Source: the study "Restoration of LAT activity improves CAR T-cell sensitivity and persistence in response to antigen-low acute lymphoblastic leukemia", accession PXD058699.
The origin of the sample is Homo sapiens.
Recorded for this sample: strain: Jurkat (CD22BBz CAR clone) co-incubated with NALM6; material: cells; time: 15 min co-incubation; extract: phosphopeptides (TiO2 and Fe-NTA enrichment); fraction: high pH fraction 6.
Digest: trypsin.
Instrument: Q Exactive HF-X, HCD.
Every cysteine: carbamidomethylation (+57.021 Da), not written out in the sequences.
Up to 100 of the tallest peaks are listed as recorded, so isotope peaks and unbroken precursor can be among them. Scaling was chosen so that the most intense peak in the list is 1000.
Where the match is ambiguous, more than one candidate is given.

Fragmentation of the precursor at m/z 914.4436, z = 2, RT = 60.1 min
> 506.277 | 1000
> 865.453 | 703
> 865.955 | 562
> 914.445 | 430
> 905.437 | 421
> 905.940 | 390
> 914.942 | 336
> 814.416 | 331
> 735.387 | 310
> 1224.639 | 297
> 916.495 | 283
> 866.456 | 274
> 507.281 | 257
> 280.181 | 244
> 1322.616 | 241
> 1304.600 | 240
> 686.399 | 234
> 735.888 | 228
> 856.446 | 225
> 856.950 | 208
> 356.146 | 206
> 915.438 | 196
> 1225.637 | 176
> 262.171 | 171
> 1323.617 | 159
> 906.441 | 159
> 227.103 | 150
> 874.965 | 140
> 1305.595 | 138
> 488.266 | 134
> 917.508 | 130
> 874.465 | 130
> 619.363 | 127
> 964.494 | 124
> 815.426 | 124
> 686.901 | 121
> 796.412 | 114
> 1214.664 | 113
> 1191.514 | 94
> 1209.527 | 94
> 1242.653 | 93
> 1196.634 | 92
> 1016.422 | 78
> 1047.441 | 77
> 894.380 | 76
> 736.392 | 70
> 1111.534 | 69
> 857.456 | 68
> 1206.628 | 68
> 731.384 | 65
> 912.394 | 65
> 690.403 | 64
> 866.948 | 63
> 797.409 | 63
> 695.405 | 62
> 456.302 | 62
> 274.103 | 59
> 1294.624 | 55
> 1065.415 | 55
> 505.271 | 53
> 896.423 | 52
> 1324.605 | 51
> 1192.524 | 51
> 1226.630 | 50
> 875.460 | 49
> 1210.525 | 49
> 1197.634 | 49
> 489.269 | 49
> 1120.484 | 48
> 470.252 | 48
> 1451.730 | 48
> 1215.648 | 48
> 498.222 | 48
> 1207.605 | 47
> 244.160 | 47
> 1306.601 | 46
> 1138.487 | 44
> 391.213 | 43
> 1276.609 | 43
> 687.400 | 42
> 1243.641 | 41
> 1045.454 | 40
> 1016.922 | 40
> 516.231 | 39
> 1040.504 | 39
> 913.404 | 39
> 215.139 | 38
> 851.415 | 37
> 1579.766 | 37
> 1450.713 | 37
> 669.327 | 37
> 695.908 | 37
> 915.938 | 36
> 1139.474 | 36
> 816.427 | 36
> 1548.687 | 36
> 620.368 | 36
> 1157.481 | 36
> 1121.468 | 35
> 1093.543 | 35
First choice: ENDPLR[+6.0201]T[+79.9663]PEALPEEK[+4.0251]
Chance of being right: 98%
Modified residues: a heavy SILAC label on R6, phosphorylation on T7 and a SILAC label on K15
Calculated mass: 1826.8697 Da
Mass error: +1.6 ppm
Intensity explained: 75%
Cleavages seen: 7 of 14
From protein: Zinc finger C3H1 domain-containing protein (ZFC3H1, O60293)
Taxon: Homo sapiens
Explained peaks: 227.103: internal PE, 262.171: y2-H2O, 280.181: y2, 356.146: internal PEE, 391.213: y3-H2O, 488.266: y4-H2O, 489.269: y4-H2O M+1, 506.277: y4, 507.281: y4 M+1, 619.363: y5, 620.368: y5 M+1, 686.399: y12-H3PO4++, 686.901: y12-H3PO4++ M+1, 687.400: y12-H3PO4++ M+2, 690.403: y6, 731.384: b6, 735.387: y12++, 735.888: y12++ M+1, 736.392: y12++ M+2, 814.416: b7-H3PO4, 815.426: b7-H3PO4 M+1, 816.427: b7-H3PO4 M+2, 865.453: precursor-H3PO4++, 865.955: precursor-H3PO4++ M+1, 866.456: precursor-H3PO4++ M+2, 894.380: b7-H2O, 905.437: precursor-H2O++, 905.940: precursor-H2O++ M+1, 906.441: precursor-H2O++ M+2, 912.394: b7, 913.404: b7 M+1, 914.445: precursor++, 914.942: precursor++ M+1, 915.438: precursor++ M+2, 915.938: precursor++ M+3, 916.495: y8, 1040.504: b9-H3PO4, 1120.484: b9-H2O, 1121.468: b9-NH3, 1138.487: b9, 1191.514: b10-H2O, 1192.524: b10-H2O M+1, 1209.527: b10, 1210.525: b10 M+1, 1224.639: b11-H3PO4, 1225.637: b11-H3PO4 M+1, 1294.624: a11, 1304.600: b11-H2O, 1305.595: b11-H2O M+1, 1306.601: b11-H2O M+2, 1322.616: b11, 1323.617: b11 M+1, 1579.766: b14-H3PO4